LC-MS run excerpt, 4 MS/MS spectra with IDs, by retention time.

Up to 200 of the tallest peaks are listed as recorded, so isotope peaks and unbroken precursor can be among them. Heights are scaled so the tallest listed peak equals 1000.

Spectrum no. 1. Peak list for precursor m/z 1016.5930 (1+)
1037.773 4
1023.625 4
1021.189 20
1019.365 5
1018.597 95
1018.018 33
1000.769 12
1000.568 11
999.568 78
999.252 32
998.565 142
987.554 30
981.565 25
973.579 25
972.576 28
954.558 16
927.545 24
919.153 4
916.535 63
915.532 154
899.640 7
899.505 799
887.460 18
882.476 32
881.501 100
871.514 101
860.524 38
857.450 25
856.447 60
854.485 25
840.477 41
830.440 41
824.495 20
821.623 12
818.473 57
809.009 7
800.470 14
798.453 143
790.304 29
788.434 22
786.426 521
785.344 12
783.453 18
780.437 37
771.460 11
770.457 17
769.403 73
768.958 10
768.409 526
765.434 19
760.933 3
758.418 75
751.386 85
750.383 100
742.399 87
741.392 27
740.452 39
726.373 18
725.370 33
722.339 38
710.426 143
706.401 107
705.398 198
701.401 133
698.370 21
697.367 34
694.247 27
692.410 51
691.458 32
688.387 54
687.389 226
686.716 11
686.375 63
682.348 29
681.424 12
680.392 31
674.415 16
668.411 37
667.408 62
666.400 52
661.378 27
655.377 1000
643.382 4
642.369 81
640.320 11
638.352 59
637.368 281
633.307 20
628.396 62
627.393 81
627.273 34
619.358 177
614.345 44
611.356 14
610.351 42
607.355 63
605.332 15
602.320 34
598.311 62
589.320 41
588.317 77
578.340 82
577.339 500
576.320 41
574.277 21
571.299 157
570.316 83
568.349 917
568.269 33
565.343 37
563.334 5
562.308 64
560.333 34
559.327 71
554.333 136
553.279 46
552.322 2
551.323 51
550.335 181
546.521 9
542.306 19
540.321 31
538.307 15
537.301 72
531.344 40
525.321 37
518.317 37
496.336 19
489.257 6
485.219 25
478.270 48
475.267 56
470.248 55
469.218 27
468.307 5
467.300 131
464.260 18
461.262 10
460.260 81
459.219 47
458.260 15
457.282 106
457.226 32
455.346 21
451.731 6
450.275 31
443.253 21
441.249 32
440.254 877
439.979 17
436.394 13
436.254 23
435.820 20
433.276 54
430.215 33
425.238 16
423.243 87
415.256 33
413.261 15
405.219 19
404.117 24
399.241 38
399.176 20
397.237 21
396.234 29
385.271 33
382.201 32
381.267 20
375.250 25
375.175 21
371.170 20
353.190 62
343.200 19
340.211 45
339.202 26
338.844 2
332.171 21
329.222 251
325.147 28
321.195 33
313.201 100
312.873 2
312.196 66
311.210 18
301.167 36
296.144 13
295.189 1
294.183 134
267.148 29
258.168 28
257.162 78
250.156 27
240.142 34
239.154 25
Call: TPLQKSMIV
Estimated confidence: very strong
Runners-up: -
Annotation: b(6) = 655.38; b(5) = 568.35; b(4) = 440.25; b(8) = 899.51; b(7)-H2O = 768.41; b(7) = 786.43; y(5) = 577.34; b(6)-H2O = 637.37; y(6)-H2O = 687.39; y(6) = 705.40; b(5)-H2O = 550.34; y(8) = 915.53; precursor-H2O = 998.57; int PLQKS = 554.33; int PLQK = 467.30; y(6)+i = 706.40; int LQKS = 457.28; a(8) = 871.51; b(8)-H2O = 881.50; y(5)+i = 578.34; a(6) = 627.39; int KSMI = 460.26; precursor-H2O+i = 999.57; int QK = 257.16; a(7) = 758.42; b(7)-NH3 = 769.40; y(5)-H2O = 559.33; b(3) = 312.20; y(8)+i = 916.54; a(6)+i = 628.40; b(6)-NH3 = 638.35; y(7) = 818.47; y(6)-H2O+i = 688.39; b(5)-NH3 = 551.32; y(5)-H2O+i = 560.33; b(8)-NH3 = 882.48; int QK+i = 258.17; int PLQ = 339.20; y(7)-H2O = 800.47; precursor-H2O+2i = 1000.57; int KSMI+i = 461.26; int PLQK+i = 468.31; b(5)-NH3+i = 552.32

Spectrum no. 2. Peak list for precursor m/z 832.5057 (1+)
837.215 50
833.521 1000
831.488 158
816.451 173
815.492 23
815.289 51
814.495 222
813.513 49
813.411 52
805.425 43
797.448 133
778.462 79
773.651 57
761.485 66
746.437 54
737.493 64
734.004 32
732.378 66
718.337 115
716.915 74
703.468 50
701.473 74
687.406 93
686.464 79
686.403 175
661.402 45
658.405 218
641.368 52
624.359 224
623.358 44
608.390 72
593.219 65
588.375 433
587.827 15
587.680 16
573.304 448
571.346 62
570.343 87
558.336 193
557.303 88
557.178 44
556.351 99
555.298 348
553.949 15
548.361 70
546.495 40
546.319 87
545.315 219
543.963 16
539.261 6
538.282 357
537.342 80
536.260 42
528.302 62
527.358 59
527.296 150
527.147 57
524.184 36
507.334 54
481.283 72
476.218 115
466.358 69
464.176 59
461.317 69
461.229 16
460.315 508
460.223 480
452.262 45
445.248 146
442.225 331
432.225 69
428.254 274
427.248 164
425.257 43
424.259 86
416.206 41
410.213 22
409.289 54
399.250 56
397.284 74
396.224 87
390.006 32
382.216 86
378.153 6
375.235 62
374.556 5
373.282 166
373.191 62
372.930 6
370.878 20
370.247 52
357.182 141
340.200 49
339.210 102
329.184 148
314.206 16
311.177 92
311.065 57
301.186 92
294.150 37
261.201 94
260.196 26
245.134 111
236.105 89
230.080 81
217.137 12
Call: MLQSLLK
Estimated confidence: strong
Runners-up: -
Annotation: y(4) = 460.32; b(4) = 460.22; b(5) = 573.30; y(5) = 588.38; b(5)-H2O = 555.30; b(4)-H2O = 442.23; precursor-H2O = 814.50; a(5) = 545.32; a(6) = 658.41; b(6) = 686.40; y(3) = 373.28; int LQS = 329.18; b(2) = 245.13; b(6)+i = 687.41; int LQS-H2O = 311.18; a(5)+i = 546.32; y(6) = 701.47; a(4) = 432.23; y(4)+i = 461.32; b(3) = 373.19; y(2) = 260.20; precursor-H2O+i = 815.49; b(4)+i = 461.23; int SLL = 314.21; a(2) = 217.14

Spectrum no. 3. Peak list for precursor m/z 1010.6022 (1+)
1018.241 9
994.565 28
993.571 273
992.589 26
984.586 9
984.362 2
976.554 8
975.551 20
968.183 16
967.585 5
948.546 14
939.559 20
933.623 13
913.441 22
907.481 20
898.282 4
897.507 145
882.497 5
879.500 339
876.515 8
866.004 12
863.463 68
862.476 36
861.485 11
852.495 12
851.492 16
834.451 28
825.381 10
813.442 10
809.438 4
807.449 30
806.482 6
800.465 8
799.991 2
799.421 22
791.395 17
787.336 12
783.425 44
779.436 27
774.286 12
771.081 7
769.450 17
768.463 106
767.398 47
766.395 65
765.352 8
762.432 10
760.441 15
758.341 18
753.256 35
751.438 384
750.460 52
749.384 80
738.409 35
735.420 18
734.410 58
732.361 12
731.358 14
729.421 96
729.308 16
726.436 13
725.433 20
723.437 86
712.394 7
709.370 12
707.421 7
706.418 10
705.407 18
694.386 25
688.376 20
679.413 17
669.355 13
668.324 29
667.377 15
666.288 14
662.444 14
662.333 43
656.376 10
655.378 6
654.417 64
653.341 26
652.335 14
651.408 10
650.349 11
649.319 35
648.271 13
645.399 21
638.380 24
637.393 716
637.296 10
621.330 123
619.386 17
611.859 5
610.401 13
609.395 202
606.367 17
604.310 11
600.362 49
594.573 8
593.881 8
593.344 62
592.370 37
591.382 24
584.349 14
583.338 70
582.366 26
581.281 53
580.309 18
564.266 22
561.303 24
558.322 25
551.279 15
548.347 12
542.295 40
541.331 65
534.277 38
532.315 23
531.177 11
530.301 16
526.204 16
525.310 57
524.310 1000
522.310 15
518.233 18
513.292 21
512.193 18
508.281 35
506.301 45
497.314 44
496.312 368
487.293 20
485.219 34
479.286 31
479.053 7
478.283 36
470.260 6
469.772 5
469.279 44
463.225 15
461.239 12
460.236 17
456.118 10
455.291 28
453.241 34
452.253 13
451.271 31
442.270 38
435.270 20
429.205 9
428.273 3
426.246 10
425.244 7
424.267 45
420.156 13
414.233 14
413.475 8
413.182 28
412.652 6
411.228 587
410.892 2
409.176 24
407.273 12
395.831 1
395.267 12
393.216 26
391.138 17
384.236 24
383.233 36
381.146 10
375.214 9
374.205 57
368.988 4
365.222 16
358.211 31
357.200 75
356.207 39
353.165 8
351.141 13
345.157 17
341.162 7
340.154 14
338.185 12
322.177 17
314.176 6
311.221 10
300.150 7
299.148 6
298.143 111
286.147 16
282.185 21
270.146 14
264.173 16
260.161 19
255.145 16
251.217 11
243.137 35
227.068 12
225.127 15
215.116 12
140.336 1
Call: LPAELINQI
Estimated confidence: very strong
Runners-up: -
Annotation: b(5) = 524.31; b(6) = 637.39; b(4) = 411.23; b(7) = 751.44; a(5) = 496.31; b(8) = 879.50; precursor-NH3 = 993.57; a(6) = 609.40; y(8) = 897.51; int PAE = 298.14; y(6) = 729.42; a(7) = 723.44; y(5)-NH3 = 583.34; b(7)-NH3 = 734.41; b(5)+i = 525.31; y(3) = 374.21; b(5)-H2O = 506.30; y(4)-H2O = 469.28; a(5)+i = 497.31; y(7)-NH3 = 783.43; a(4) = 383.23; b(8)-NH3 = 862.48; int EL = 243.14; precursor-NH3+i = 994.57; b(4)-H2O = 393.22; precursor-H2O = 992.59; b(3) = 282.19; y(4) = 487.29; y(2) = 260.16; b(7)-NH3+i = 735.42; b(6)-H2O = 619.39; a(8) = 851.49; int EL-H2O = 225.13; y(5)-NH3+i = 584.35; a(6)+i = 610.40; a(8)+i = 852.50; b(8)-H2O = 861.49; y(3)+i = 375.21; y(7) = 800.47; y(6)-NH3 = 712.39; y(4)-NH3 = 470.26; int AEL = 314.18; int PAE+i = 299.15

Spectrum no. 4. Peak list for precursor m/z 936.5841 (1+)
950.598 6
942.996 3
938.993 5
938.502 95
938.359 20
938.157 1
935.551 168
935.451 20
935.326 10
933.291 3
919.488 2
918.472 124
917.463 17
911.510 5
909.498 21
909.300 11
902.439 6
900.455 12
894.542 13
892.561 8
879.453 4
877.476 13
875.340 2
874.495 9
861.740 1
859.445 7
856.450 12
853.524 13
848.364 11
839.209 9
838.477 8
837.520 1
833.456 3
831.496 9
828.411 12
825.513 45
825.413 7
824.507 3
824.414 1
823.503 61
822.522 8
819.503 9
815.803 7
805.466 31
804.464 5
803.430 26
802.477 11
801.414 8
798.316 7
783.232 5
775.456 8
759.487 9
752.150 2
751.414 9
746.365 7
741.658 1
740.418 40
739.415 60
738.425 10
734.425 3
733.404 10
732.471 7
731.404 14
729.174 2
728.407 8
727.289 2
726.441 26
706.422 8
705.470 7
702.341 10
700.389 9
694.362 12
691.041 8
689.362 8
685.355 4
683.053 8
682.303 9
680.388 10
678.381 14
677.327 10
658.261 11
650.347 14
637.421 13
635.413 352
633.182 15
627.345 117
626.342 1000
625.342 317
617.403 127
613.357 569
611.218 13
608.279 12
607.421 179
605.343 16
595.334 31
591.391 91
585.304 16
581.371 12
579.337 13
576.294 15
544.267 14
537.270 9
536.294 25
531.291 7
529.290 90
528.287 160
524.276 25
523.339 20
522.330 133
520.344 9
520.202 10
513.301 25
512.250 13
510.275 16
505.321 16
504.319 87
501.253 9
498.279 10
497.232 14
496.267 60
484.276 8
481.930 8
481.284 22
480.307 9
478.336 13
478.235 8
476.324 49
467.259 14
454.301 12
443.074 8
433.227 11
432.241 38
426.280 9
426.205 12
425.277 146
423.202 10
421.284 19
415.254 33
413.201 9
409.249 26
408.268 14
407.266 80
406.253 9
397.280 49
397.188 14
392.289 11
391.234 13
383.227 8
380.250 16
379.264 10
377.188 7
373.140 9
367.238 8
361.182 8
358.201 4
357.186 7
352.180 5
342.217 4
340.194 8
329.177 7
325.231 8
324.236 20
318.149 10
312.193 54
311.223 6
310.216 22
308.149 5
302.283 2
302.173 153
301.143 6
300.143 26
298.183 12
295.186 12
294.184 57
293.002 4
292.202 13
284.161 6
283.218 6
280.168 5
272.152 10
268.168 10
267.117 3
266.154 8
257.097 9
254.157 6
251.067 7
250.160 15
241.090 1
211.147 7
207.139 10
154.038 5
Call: IPIPTLPSV
Estimated confidence: very strong
Runners-up: -
Annotation: y(6) = 613.36; b(6) = 635.41; a(6) = 607.42; y(3) = 302.17; int IPTL = 425.28; b(5) = 522.33; b(6)-H2O = 617.40; b(5)-H2O = 504.32; y(8) = 823.50; int IPT-H2O = 294.18; int IPT = 312.19; y(4) = 415.25; y(8)-H2O = 805.47; y(6)-H2O = 595.33; y(7) = 726.44; int PIPT = 409.25; b(5)+i = 523.34; b(3) = 324.24; b(4) = 421.28; b(5)-H2O+i = 505.32; int IPT-H2O+i = 295.19; b(8) = 819.50; int IPTL+i = 426.28; b(2) = 211.15; b(7) = 732.47; y(3)-H2O = 284.16; y(8)+i = 824.51

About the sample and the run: Species: Homo sapiens. The study asks how interferon-alpha changes the HLA class I peptide repertoire presented by pancreatic beta cells, relevant to type 1 diabetes. This dataset holds the validation arm: HLA-I-bound peptides eluted from untreated primary human islet preparations from two non-diabetic donors, each injected twice. The sample: material: pancreatic islets; clinical group: non-diabetic donor; treatment: none (untreated); extract: HLA class I-bound peptides (W6/32 immunoprecipitation). Protease treatment was omitted before the peptides were measured. The experiment used timsTOF SCP as its mass spectrometer.